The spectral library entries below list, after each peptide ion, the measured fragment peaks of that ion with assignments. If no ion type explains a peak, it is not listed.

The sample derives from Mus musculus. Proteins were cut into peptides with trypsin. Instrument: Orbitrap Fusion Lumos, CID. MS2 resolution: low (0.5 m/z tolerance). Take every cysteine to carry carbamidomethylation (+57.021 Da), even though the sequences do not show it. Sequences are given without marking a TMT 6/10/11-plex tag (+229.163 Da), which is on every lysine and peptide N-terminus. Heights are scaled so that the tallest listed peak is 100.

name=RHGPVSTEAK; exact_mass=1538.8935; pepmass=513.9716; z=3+
[376.25,34] [y1]
[388.84,27] [b5 2+]
[423.19,19] [b6-H2O 2+ or y6-H2O 2+]
[447.30,100] [y2]
[473.71,19] [b7-H2O 2+]
[507.93,68] [parent-H2O 3+]
[547.41,79] [b8 2+]
[563.30,18] [b3-NH3]
[576.35,51] [y3]
[577.65,23] [y9 2+]
[582.85,21] [b9 2+]
[677.38,38] [y4 or b4]
[764.37,52] [y5]
[765.47,14] [y5 M+1]
$$$$
ID confidence: high, 99%